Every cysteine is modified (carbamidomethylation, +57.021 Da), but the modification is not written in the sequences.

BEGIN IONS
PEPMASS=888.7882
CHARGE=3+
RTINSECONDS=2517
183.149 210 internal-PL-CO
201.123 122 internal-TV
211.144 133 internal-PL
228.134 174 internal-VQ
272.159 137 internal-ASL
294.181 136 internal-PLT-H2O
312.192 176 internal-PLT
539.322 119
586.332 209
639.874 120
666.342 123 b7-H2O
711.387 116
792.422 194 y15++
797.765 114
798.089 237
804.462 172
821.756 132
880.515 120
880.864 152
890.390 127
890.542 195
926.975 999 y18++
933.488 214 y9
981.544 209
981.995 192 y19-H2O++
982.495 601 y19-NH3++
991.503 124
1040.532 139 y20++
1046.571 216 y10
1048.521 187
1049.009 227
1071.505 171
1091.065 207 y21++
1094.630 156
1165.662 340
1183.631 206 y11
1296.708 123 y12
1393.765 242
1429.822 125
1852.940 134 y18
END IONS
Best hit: SGEPLTVQPGDGMVLHLSQ[Deamidated]ASLGELK
Probability correct: 0.80
Not ruled out: -

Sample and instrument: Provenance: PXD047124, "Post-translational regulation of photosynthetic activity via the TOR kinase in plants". The sample was sourced from Nicotiana benthamiana. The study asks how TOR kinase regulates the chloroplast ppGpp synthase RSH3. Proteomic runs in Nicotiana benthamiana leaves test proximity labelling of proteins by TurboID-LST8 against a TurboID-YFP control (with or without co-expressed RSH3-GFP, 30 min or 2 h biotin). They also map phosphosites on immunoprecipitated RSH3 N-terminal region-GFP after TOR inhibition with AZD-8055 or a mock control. Sample details: material: leaf; treatment: vehicle (DMSO). Digestion protease: trypsin. Fragmentation by HCD; spectra measured on Q Exactive.